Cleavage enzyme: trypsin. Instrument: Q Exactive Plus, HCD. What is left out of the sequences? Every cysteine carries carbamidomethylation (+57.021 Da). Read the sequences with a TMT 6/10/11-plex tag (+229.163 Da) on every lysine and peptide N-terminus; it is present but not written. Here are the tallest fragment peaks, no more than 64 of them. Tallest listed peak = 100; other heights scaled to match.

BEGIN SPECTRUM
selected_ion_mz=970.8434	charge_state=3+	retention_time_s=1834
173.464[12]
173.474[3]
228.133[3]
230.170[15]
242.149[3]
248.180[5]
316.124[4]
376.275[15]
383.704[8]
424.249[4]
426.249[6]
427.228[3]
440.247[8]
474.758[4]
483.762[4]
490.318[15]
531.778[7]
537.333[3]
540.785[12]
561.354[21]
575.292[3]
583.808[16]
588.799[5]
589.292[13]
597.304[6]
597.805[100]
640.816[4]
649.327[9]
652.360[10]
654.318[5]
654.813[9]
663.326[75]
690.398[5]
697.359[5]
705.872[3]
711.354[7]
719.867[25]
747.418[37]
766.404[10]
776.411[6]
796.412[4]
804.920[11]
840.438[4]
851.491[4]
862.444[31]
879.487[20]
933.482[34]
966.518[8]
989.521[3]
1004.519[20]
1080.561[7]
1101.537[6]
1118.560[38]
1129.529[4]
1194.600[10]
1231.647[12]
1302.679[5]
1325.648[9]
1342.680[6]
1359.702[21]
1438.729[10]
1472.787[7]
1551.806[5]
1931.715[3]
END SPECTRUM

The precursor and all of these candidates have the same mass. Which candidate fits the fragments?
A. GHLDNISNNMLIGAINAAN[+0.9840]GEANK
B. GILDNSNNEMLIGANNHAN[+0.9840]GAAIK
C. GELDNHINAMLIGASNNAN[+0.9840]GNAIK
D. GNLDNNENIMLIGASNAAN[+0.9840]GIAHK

(A)
In terms of matched b and y ions, the counts are 35 for A, 1 for B, 2 for C and 1 for D.

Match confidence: near certain
Ion assignments:
228.133	int. NI
230.170	whole tag
242.149	int. IGA
316.124	int. SNN
376.275	y1
383.704	b5^2
424.249	b2
440.247	b6^2
474.758	b7-H2O^2
483.762	b7^2
490.318	y2
531.778	b8-H2O^2
537.333	b3
540.785	b8^2
561.354	y3
588.799	b9-H2O^2
589.292	b9-NH3^2
597.805	b9^2
652.360	b4
654.318	b10-H2O^2
654.813	b10-NH3^2
663.326	b10^2
690.398	y4
711.354	b11-NH3^2
719.867	b11^2
747.418	y5
766.404	b5
776.411	b12^2
796.412	b13-NH3^2
804.920	b13^2
840.438	b14^2
851.491	a6
862.444	y6
879.487	b6
933.482	y7
966.518	b7
989.521	b17^2
1004.519	y8
1080.561	b8
1101.537	y9-NH3
1118.560	y9
1194.600	b9
1231.647	y10
1302.679	y11
1325.648	b10
1342.680	y12-NH3
1359.702	y12
1438.729	b11
1472.787	y13
1551.806	b12